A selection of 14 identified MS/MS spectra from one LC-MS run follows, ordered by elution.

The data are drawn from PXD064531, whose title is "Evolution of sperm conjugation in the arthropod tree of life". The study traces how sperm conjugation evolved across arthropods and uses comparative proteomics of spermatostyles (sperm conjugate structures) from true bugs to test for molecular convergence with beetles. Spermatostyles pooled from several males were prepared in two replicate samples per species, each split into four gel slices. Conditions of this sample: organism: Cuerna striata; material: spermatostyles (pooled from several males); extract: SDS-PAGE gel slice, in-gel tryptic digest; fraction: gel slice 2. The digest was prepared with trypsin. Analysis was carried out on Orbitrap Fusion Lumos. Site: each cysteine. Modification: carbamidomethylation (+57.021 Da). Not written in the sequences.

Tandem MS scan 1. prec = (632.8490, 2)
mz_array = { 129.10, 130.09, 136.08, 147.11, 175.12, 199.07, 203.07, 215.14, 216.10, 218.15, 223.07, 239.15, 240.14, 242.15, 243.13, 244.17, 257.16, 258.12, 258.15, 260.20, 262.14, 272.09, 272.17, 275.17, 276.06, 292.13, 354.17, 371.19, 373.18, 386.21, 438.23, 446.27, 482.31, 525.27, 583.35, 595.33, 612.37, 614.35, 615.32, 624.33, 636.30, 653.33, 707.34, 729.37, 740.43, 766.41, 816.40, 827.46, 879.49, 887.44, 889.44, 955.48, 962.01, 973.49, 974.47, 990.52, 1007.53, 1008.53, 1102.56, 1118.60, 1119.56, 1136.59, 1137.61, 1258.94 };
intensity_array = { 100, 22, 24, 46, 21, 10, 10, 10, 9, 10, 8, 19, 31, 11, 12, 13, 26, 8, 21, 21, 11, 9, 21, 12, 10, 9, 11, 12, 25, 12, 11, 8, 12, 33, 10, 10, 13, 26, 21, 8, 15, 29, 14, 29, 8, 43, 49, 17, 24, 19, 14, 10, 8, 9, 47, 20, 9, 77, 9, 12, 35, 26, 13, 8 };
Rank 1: KQELLQSYQK (firm)
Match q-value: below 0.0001
Peak identities: 129.10 -> y1-H2O, 130.09 -> y1-NH3, 136.08 -> imm. Y, 147.11 -> y1, 215.14 -> internal EL-CO, 216.10 -> internal QS, 239.15 -> b2-H2O, 240.14 -> b2-NH3, 242.15 -> internal LQ, 243.13 -> internal EL, 257.16 -> b2, 258.15 -> y2-NH3, 275.17 -> y2, 292.13 -> internal YQ, 371.19 -> internal QEL, 386.21 -> b3, 438.23 -> y3, 525.27 -> y4, 612.37 -> b5, 624.33 -> precursor-NH3++, 636.30 -> y5-NH3, 653.33 -> y5, 740.43 -> b6, 766.41 -> y6, 827.46 -> b7, 879.49 -> y7, 973.49 -> b8-NH3, 990.52 -> b8, 1008.53 -> y8, 1118.60 -> b9, 1119.56 -> y9-NH3, 1136.59 -> y9

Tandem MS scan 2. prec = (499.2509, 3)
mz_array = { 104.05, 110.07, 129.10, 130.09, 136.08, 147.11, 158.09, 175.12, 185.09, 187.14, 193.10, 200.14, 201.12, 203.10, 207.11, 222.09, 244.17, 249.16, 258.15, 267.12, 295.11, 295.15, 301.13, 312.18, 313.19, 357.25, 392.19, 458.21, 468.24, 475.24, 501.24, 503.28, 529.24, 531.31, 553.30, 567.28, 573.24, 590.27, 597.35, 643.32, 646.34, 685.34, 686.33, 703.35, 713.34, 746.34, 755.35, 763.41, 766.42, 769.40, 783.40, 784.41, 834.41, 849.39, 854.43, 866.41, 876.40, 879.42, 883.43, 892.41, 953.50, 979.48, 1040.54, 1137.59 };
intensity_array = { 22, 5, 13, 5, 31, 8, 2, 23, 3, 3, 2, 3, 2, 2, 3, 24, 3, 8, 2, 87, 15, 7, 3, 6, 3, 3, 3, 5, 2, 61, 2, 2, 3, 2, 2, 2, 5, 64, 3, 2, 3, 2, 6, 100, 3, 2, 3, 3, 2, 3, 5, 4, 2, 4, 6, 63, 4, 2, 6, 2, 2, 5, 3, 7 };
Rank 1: VGDSPSVAHDGDLVK (good)
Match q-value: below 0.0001 | Source protein: MSP domain-containing protein (g.11921, A0A1B6H175)
Peak identities: 110.07 -> imm. H, 129.10 -> a2, 130.09 -> y1-NH3, 147.11 -> y1, 531.31 -> y5, 646.34 -> y6, 713.34 -> b8, 783.40 -> y7, 854.43 -> y8, 953.50 -> y9, 1040.54 -> y10, 1137.59 -> y11
Likely interfering peptide: MYIDYHR, 2+, precursor 499.23. Ions: 175.12 -> y1, 295.11 -> b2, 312.18 -> y2, 475.24 -> y3, 590.27 -> y4, 703.35 -> y5, 866.41 -> y6

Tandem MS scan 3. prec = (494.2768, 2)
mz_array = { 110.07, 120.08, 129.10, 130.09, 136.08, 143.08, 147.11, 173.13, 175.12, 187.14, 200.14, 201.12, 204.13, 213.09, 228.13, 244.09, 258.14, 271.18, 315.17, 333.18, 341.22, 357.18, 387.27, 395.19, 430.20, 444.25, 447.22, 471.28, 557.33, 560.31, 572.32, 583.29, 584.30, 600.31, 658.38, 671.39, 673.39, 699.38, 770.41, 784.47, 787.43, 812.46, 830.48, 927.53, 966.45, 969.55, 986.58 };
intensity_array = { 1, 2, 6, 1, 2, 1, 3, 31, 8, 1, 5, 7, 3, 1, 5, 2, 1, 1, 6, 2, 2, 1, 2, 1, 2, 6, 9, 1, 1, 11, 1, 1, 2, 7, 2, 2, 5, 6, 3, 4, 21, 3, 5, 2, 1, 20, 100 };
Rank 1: TVNIINEGK (firm)
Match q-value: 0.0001 | Source protein: Uncharacterized protein (g.23918, A0A1B6GJA3)
Peak identities: 129.10 -> y1-H2O, 130.09 -> y1-NH3, 147.11 -> y1, 173.13 -> a2, 201.12 -> b2, 204.13 -> y2, 315.17 -> b3, 333.18 -> y3, 341.22 -> internal NII, 357.18 -> internal INE, 430.20 -> y4-NH3, 447.22 -> y4, 560.31 -> y5, 673.39 -> y6, 770.41 -> y7-NH3, 787.43 -> y7

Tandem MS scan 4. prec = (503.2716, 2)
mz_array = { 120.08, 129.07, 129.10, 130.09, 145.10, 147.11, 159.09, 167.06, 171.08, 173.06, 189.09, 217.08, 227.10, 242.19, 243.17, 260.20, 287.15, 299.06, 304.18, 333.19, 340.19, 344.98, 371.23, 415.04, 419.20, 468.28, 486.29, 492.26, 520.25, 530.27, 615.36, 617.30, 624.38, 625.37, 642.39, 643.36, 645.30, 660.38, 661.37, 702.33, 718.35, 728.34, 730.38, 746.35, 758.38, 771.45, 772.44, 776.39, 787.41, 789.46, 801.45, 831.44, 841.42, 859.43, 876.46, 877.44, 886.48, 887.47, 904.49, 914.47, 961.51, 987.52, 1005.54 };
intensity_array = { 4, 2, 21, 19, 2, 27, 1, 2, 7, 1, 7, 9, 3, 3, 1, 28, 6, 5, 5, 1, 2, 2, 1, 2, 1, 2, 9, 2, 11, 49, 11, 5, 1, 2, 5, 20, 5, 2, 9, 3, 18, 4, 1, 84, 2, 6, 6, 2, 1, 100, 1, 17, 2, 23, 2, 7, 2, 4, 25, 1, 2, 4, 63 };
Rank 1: TDFRPELK (firm)
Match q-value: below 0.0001
Peak identities: 120.08 -> imm. F, 129.10 -> y1-H2O, 130.09 -> y1-NH3, 147.11 -> y1, 189.09 -> a2, 217.08 -> b2, 227.10 -> internal PE, 242.19 -> y2-H2O, 243.17 -> y2-NH3, 260.20 -> y2, 304.18 -> internal FR, 340.19 -> internal PEL, 371.23 -> y3-H2O, 419.20 -> internal DFR, 468.28 -> y4-H2O, 486.29 -> y4, 492.26 -> a4, 520.25 -> b4, 530.27 -> internal FRPE, 617.30 -> b5, 624.38 -> y5-H2O, 625.37 -> y5-NH3, 642.39 -> y5, 718.35 -> a6, 728.34 -> b6-H2O, 746.35 -> b6, 771.45 -> y6-H2O, 772.44 -> y6-NH3, 789.46 -> y6, 831.44 -> a7, 841.42 -> b7-H2O, 859.43 -> b7, 886.48 -> y7-H2O, 887.47 -> y7-NH3, 904.49 -> y7, 1005.54 -> precursor

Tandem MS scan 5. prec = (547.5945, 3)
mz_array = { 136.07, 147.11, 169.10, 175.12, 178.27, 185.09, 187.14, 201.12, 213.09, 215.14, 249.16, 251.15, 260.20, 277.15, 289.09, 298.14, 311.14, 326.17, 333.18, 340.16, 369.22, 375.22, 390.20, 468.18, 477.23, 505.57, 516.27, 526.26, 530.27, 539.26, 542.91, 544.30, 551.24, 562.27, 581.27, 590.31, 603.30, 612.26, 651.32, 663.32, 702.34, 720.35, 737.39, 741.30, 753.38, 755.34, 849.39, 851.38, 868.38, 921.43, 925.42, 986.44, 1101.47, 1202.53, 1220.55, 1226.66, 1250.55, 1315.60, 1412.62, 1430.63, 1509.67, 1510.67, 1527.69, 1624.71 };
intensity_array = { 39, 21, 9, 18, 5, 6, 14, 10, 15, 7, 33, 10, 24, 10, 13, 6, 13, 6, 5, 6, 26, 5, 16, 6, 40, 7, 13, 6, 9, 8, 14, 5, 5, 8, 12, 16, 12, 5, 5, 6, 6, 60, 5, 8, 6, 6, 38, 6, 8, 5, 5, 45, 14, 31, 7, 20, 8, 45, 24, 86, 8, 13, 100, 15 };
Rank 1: LPDLTDHEGTNCIR (firm)
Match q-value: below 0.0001 | Source protein: Uncharacterized protein (g.23918, A0A1B6GJA3)
Peak identities: 175.12 -> y1, 185.09 -> internal PD-CO, 187.14 -> internal LT-CO, 213.09 -> internal PD, 215.14 -> internal LT, 326.17 -> b3, 551.24 -> y9++, 562.27 -> y4, 663.32 -> y5, 702.34 -> y6-H2O, 720.35 -> y6, 755.34 -> y13-H2O++, 849.39 -> y7, 921.43 -> b8, 986.44 -> y8, 1101.47 -> y9, 1202.53 -> y10, 1315.60 -> y11, 1412.62 -> y12-H2O, 1430.63 -> y12, 1509.67 -> y13-H2O, 1510.67 -> y13-NH3, 1527.69 -> y13

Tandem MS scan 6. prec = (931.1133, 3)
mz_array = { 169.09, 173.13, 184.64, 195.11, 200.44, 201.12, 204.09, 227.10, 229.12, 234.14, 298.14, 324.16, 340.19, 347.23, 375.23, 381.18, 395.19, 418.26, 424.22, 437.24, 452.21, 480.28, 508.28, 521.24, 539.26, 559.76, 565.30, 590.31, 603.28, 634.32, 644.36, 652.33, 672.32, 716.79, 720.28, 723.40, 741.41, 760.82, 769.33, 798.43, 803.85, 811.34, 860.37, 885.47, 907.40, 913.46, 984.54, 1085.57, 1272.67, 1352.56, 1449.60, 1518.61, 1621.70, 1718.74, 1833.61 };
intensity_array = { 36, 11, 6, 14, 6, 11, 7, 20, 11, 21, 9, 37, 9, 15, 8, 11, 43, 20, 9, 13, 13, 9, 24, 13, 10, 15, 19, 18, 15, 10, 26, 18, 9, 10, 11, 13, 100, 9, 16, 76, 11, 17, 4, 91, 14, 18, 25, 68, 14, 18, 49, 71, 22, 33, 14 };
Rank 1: APPEIQAACHNSEDSVTVSGPPEALSK (good)
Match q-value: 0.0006 | Source protein: Fatty acid synthase (g.38084, A0A1B6FRX1)
Peak identities: 195.11 -> internal PP, 201.12 -> y4-NH3++, 227.10 -> internal PE, 234.14 -> y2, 298.14 -> internal PEA, 324.16 -> internal PPE, 340.19 -> internal PEI, 347.23 -> y3, 381.18 -> internal GPPE, 395.19 -> b4, 418.26 -> y4, 437.24 -> internal PPEI, 480.28 -> a5, 508.28 -> b5, 565.30 -> internal PPEIQ, 644.36 -> y6, 723.40 -> y7-H2O, 741.41 -> y7, 760.82 -> b14++, 798.43 -> y8, 885.47 -> y9, 984.54 -> y10, 1085.57 -> y11

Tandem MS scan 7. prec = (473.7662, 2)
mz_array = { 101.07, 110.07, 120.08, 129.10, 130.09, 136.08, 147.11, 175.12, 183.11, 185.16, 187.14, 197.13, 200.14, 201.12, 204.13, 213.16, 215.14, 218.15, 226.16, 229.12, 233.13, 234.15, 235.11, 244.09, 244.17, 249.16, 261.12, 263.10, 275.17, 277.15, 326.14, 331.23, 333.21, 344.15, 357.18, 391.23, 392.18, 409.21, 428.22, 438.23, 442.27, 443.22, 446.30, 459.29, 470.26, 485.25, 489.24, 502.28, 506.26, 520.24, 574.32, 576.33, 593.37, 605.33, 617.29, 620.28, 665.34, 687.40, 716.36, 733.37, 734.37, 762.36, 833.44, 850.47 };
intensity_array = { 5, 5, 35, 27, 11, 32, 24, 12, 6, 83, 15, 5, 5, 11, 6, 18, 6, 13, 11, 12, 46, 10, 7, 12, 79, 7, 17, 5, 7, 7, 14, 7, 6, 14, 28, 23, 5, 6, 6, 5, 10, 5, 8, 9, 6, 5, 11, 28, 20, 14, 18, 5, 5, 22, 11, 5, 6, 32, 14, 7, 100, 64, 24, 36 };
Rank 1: LVEVDFPK (firm)
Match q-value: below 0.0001
Peak identities: 120.08 -> imm. F, 129.10 -> y1-H2O, 130.09 -> y1-NH3, 147.11 -> y1, 185.16 -> a2, 201.12 -> internal VE-CO, 213.16 -> b2, 226.16 -> y2-H2O, 229.12 -> internal VE, 235.11 -> internal DF-CO, 244.17 -> y2, 263.10 -> internal DF, 326.14 -> internal EVD-H2O, 344.15 -> internal EVD, 391.23 -> y3, 489.24 -> y4-NH3, 506.26 -> y4, 605.33 -> y5, 716.36 -> y6-H2O, 734.37 -> y6, 833.44 -> y7

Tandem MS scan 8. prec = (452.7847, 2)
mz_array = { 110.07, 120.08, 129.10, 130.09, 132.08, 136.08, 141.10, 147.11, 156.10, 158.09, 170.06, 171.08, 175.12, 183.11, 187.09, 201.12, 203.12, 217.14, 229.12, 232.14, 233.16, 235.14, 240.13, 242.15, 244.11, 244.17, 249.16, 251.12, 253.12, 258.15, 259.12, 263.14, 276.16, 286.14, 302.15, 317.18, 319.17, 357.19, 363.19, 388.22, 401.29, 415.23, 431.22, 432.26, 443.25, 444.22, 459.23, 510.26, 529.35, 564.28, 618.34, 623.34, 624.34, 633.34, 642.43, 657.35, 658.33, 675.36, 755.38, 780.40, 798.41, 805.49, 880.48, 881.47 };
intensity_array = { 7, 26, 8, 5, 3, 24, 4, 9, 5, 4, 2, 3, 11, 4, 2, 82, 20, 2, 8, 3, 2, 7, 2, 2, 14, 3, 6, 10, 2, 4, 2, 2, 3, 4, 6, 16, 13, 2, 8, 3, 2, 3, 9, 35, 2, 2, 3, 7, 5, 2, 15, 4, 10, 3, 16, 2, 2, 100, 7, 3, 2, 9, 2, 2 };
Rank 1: VYLQLLR (good)
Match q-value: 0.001 | Source protein: Presequence protease, mitochondrial (g.24764, A0A1B6G634)
Peak identities: 136.08 -> imm. Y, 158.09 -> y1-NH3, 175.12 -> y1, 235.14 -> a2, 263.14 -> b2, 401.29 -> y3, 529.35 -> y4, 642.43 -> y5, 805.49 -> y6

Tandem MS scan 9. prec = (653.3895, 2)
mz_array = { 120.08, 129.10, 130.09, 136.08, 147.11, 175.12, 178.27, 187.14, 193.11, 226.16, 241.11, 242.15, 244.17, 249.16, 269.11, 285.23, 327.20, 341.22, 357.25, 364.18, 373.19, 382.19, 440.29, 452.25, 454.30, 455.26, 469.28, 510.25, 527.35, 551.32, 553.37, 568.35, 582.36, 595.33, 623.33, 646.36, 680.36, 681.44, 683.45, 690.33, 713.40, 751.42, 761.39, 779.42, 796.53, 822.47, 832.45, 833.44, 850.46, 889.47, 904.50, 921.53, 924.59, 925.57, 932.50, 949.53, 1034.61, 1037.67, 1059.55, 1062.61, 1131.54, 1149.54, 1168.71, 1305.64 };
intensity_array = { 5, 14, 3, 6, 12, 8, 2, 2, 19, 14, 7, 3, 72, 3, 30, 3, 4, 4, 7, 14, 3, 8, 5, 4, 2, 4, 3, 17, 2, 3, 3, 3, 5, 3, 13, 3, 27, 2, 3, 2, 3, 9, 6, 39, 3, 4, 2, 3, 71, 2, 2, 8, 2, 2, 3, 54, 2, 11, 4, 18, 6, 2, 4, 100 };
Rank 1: HMLQLGVAVIPK (firm)
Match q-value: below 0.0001
Peak identities: 129.10 -> y1-H2O, 130.09 -> y1-NH3, 147.11 -> y1, 226.16 -> y2-H2O, 241.11 -> a2, 242.15 -> internal LQ, 244.17 -> y2, 269.11 -> b2, 327.20 -> internal GVAV, 341.22 -> internal LGVA, 357.25 -> y3, 364.18 -> b3-H2O, 373.19 -> internal MLQ, 382.19 -> b3, 510.25 -> b4, 527.35 -> y5, 623.33 -> b5, 680.36 -> b6, 683.45 -> y7, 751.42 -> a7, 779.42 -> b7, 796.53 -> y8, 822.47 -> a8, 832.45 -> b8-H2O, 833.44 -> b8-NH3, 850.46 -> b8, 921.53 -> a9, 924.59 -> y9, 932.50 -> b9-NH3, 949.53 -> b9, 1037.67 -> y10, 1062.61 -> b10, 1168.71 -> y11

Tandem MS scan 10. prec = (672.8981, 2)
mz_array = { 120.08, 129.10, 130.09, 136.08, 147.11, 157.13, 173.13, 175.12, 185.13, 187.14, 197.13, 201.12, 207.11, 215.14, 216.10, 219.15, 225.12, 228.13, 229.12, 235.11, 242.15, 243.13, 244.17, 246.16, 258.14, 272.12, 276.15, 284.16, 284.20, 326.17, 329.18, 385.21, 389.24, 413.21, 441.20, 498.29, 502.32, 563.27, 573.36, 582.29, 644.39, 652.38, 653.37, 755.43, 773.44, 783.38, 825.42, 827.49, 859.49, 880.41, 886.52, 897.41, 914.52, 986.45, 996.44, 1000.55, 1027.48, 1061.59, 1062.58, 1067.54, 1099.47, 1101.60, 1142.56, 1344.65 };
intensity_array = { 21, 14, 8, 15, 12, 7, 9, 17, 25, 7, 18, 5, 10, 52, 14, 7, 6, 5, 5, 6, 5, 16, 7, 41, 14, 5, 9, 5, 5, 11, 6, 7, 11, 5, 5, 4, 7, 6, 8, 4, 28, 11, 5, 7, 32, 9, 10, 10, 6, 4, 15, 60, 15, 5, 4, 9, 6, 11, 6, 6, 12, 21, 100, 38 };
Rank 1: IAVFSGTALQLPK (good)
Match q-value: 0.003 | Source protein: T-complex protein 1 subunit epsilon (g.28449, A0A1B6FG46)
Peak identities: 129.10 -> y1-H2O, 130.09 -> y1-NH3, 147.11 -> y1, 157.13 -> a2, 185.13 -> b2, 244.17 -> y2, 284.20 -> b3, 827.49 -> y8, 914.52 -> y9, 1061.59 -> y10
Likely interfering peptide: EITNLEAALLEK, 2+, precursor 672.37. Ions: 243.13 -> b2, 276.15 -> y2, 389.24 -> y3, 502.32 -> y4, 573.36 -> y5, 644.39 -> y6, 773.44 -> y7, 886.52 -> y8

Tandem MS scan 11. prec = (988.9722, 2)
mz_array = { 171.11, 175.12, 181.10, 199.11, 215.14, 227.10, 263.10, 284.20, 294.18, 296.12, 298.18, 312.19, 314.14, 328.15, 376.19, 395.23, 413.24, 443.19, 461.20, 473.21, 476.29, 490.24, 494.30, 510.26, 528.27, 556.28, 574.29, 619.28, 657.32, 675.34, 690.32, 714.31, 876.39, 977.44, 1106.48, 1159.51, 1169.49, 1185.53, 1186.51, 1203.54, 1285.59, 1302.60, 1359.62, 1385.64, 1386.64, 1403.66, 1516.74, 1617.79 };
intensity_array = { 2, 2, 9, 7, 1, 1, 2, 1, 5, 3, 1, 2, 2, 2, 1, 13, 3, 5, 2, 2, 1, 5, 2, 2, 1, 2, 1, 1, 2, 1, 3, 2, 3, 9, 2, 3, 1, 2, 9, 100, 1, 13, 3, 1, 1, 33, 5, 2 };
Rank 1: FDPTITVPETWAENSNR (firm)
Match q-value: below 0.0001 | Source protein: Tektin (g.23911, A0A1B6GN08)
Peak identities: 171.11 -> internal PT-CO, 175.12 -> y1, 181.10 -> internal PT-H2O, 199.11 -> internal PT, 215.14 -> internal TI, 227.10 -> internal PE, 263.10 -> b2, 294.18 -> internal PTI-H2O, 296.12 -> internal DPT-H2O, 298.18 -> internal TVP, 312.19 -> internal PTI, 314.14 -> internal DPT, 328.15 -> internal PET, 376.19 -> y3, 413.24 -> internal PTIT, 443.19 -> b4-H2O, 461.20 -> b4, 473.21 -> y4-NH3, 490.24 -> y4, 556.28 -> b5-H2O, 574.29 -> b5, 619.28 -> y5, 657.32 -> b6-H2O, 675.34 -> b6, 690.32 -> y6, 714.31 -> internal PETWAE, 876.39 -> y7, 977.44 -> y8, 1106.48 -> y9, 1185.53 -> y10-H2O, 1186.51 -> y10-NH3, 1203.54 -> y10, 1285.59 -> y11-NH3, 1302.60 -> y11, 1385.64 -> y12-H2O, 1386.64 -> y12-H2O iso1, 1403.66 -> y12, 1516.74 -> y13, 1617.79 -> y14

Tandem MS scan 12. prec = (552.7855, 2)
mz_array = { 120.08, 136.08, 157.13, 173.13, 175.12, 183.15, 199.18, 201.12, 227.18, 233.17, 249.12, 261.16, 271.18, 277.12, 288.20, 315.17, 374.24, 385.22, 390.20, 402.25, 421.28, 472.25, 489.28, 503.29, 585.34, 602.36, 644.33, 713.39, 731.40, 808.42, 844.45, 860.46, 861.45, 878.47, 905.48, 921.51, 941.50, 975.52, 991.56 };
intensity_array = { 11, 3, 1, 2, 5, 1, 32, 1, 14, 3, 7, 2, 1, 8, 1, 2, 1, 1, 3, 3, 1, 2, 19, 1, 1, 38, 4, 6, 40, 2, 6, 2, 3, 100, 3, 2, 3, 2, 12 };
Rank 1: YPLSPWWR (good)
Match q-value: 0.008
Peak identities: 136.08 -> imm. Y, 175.12 -> y1, 644.33 -> y4, 844.45 -> y6, 941.50 -> y7
Likely interfering peptide: LLFEISNLR, 2+, precursor 552.82. Ions: 227.18 -> b2, 288.20 -> y2, 374.24 -> b3, 402.25 -> y3, 489.28 -> y4, 503.29 -> b4, 602.36 -> y5, 731.40 -> y6, 878.47 -> y7, 991.56 -> y8

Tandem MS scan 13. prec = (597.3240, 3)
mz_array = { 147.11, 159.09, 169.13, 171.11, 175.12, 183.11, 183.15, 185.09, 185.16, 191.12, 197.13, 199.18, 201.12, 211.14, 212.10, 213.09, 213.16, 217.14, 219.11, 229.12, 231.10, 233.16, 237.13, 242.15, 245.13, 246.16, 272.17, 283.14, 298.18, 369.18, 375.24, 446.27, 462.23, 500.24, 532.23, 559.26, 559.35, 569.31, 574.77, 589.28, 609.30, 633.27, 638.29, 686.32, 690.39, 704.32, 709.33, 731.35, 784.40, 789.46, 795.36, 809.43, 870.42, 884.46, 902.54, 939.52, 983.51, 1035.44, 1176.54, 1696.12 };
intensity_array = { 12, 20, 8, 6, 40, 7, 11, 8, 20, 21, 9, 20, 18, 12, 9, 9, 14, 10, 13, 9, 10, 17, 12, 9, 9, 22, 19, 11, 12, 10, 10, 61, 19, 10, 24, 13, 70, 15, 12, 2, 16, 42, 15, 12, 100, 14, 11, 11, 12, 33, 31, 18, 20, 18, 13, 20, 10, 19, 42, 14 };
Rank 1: IMQTETPSLVMLALSR (firm)
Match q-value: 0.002 | Source protein: Armadillo repeat-containing protein 6 (g.28101, A0A1B6GV47)
Peak identities: 175.12 -> y1, 217.14 -> a2, 245.13 -> b2, 446.27 -> y4, 559.35 -> y5, 686.32 -> b6-H2O, 690.39 -> y6, 704.32 -> b6, 789.46 -> y7, 902.54 -> y8

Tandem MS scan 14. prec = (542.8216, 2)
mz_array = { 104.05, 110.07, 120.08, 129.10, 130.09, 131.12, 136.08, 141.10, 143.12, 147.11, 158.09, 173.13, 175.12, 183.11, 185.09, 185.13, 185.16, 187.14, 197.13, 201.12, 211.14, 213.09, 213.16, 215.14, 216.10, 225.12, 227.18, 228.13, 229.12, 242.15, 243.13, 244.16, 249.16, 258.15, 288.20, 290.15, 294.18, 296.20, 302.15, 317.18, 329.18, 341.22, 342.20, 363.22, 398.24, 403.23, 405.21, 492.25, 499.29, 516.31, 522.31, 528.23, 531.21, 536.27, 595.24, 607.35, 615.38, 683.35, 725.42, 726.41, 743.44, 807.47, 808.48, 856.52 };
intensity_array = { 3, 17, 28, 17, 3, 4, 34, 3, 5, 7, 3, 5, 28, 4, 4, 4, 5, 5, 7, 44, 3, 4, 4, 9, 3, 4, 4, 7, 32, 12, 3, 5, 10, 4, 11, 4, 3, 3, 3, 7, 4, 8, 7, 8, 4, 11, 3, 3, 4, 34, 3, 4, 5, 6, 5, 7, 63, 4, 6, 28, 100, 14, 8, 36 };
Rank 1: DLIQVLLDR (firm)
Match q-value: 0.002
Peak identities: 158.09 -> y1-NH3, 175.12 -> y1, 185.16 -> internal VL-CO, 201.12 -> a2, 213.16 -> internal VL, 227.18 -> internal LI, 228.13 -> internal QV, 229.12 -> b2, 242.15 -> internal IQ, 290.15 -> y2, 341.22 -> internal IQV, 342.20 -> b3, 363.22 -> y6-H2O++, 403.23 -> y3, 499.29 -> y4-NH3, 516.31 -> y4, 615.38 -> y5, 725.42 -> y6-H2O, 726.41 -> y6-NH3, 743.44 -> y6, 856.52 -> y7